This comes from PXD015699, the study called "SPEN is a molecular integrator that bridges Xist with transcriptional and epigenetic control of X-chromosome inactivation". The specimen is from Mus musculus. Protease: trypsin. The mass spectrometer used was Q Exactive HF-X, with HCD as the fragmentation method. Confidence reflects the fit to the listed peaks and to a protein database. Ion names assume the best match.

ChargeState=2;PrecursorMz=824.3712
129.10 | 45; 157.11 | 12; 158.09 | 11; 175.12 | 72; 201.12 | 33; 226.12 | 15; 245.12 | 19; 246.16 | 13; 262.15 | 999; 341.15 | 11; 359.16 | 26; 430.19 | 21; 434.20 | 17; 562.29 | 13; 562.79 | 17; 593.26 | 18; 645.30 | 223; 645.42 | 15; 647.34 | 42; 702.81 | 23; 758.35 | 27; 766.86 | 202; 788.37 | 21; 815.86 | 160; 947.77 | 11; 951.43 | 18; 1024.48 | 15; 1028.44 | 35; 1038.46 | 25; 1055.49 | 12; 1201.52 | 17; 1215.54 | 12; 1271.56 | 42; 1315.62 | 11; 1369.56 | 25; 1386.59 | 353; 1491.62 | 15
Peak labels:
- 157.11: y1-H2O
- 158.09: y1-NH3
- 175.12: y1
- 226.12: b2-H2O
- 245.12: y2-NH3
- 262.15: y2
- 341.15: b3-H2O
- 359.16: b3
- 430.19: b4
- 434.20: y4
- 593.26: b5
- 645.30: y12++
- 702.81: y13++
- 758.35: y14-NH3++
- 766.86: y14++
- 815.86: p-NH3++
- 951.43: y9-NH3
- 1038.46: y10-NH3
- 1055.49: y10
- 1201.52: y11-NH3
- 1271.56: b12
- 1369.56: b13-NH3
- 1386.59: b13
Best hit: DKDAYSSFGSRGDSR
Confidence: secure, 99%
Mods: none; Calculated mass: 1646.7285 Da; Precursor error: -0.4 ppm; Share of listed intensity explained: 89%; Protein match: ATP-dependent RNA helicase DDX3X (Ddx3x, Q62167); Residues: 65-79; Observed mass: 1646.728 Da; Order not fixed by the main ion series: S6-R11